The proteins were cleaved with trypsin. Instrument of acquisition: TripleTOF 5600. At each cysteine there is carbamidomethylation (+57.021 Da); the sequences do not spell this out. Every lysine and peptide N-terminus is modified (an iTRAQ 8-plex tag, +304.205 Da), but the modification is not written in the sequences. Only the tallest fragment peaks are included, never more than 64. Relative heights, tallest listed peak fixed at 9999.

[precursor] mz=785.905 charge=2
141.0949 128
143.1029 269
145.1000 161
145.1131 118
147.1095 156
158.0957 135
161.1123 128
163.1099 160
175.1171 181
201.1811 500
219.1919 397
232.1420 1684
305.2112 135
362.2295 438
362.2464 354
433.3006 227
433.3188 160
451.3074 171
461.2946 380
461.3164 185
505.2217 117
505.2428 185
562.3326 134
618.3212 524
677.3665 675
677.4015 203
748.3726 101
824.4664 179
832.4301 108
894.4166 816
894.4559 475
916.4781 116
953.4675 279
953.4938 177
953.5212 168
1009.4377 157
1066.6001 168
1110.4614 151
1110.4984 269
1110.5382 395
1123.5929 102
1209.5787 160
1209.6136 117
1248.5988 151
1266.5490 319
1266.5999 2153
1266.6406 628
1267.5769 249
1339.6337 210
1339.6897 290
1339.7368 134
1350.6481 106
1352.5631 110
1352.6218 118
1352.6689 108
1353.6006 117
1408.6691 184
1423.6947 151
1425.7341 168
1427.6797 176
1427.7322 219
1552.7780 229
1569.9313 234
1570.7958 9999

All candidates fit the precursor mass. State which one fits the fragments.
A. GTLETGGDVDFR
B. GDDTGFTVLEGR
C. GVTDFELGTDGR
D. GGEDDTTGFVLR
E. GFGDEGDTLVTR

The answer is C. Matched b and y ions per candidate: 3 for A, 5 for B, 13 for C, 3 for D and 3 for E.

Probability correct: 99%
Annotated peaks: 175.1171: y1; 232.1420: y2; 305.2112: tag ion; 362.2295: b1; 433.3006: a2; 461.2946: b2; 505.2428: y5; 618.3212: y6; 677.3665: b4; 894.4166: y8; 953.4938: b6; 1110.4984: y10; 1123.5929: b8; 1209.5787: y11; 1339.6897: b10; 1570.7958: prec